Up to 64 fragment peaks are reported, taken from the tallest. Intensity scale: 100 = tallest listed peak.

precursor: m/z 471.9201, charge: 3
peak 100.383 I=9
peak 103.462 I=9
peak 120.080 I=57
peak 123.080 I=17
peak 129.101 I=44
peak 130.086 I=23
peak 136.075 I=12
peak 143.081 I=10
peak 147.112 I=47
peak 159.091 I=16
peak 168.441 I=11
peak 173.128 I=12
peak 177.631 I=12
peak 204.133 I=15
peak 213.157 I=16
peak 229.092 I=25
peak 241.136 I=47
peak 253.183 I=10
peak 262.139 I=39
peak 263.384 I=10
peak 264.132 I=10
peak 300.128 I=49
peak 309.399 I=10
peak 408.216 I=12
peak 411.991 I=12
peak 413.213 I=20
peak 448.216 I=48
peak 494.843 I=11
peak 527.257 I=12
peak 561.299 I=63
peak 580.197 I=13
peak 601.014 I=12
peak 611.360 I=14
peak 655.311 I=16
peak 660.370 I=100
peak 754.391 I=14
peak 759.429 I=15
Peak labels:
| m/z | ion |
|---|---|
| 129.101 | y1-H2O |
| 130.086 | y1-NH3 |
| 147.112 | y1 |
| 159.091 | imm. W |
| 213.157 | VL internal |
| 229.092 | b2 |
| 262.139 | y2 |
| 300.128 | b3 |
| 413.213 | b4 |
| 448.216 | y3 |
| 527.257 | b5 |
| 561.299 | y4 |
| 655.311 | b6 |
| 660.370 | y5 |
| 754.391 | b7 |
| 759.429 | y6 |
Ranked matches:
1. NNALNQVVLWDK: 99%
Monoisotopic mass: 1412.7412 Da
Bonds covered: 10 of 11
Protein: Signal peptidase complex subunit 3 (SPCS3, P61009)
Location: 97-108

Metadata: Sampled organism(s): Homo sapiens. Conditions of this sample: material: colorectal tissue, microdissected cells (FFPE); clinical group: normal mucosa. Protein digestion was performed with trypsin. Which fragmentation method? HCD.